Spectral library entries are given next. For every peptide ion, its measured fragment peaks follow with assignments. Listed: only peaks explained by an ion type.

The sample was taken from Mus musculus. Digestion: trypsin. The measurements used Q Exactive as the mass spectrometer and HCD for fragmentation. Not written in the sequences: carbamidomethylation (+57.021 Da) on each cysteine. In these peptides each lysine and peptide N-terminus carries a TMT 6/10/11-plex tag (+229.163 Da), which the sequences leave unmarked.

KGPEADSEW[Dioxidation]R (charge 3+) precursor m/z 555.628
102.055,"0.088" = imm. E
112.087,"0.159" = imm. R-NH3
158.093,"0.199" = y1-NH3
175.119,"0.476" = y1
230.170,"1.000" = tag ion
294.218,"0.153" = b1^2
322.729,"0.166" = b2^2
376.162,"0.492" = y2-NH3
393.188,"0.502" = y2
435.777,"0.372" = b4^2
471.294,"0.101" = b5^2
528.809,"0.838" = b6^2
572.325,"0.151" = b7^2
609.263,"0.701" = y4
636.847,"0.203" = b8^2
795.327,"0.131" = y6
1078.446,"0.117" = y9
Assignment confidence: probable, 90%

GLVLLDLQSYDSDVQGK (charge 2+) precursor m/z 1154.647
136.076,"0.133" = imm. Y
213.160,"0.023" = int. LV
229.119,"0.034" = int. LD
230.170,"0.952" = tag ion
242.149,"0.026" = int. LQ
251.103,"0.031" = int. SY
259.197,"0.173" = a1
287.192,"0.588" = b1
372.281,"0.520" = a2
376.276,"0.273" = y1
400.276,"1.000" = b2
433.298,"0.335" = y2
471.350,"0.237" = a3
499.345,"0.950" = b3
543.347,"0.030" = y3-H2O
544.330,"0.114" = y3-NH3
561.356,"0.210" = y3
584.434,"0.077" = a4
612.429,"0.643" = b4
660.424,"0.309" = y4
697.518,"0.029" = a5
725.512,"0.168" = b5
775.451,"0.036" = y5
840.540,"0.646" = b6
862.483,"0.247" = y6
953.624,"0.104" = b7
977.512,"0.093" = y7
1081.681,"0.074" = b8
1227.599,"0.103" = y9
1338.642,"0.035" = y10-NH3
1468.757,"0.027" = y11
Assignment confidence: confident, 99%

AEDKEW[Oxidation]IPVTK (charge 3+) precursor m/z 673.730
230.170,"1.000" = tag ion
273.213,"0.041" = a1
301.207,"0.082" = b1
376.276,"0.286" = y1
430.250,"0.078" = b2
451.771,"0.060" = b4^2
477.324,"0.355" = y2
516.292,"0.371" = b5^2
545.277,"0.316" = b3
576.393,"0.067" = y3
617.330,"0.524" = b6^2
737.955,"0.051" = y8^2
738.458,"0.068" = y8^2 13C
786.529,"0.043" = y5
1233.652,"0.047" = b6
Assignment confidence: probable, 90%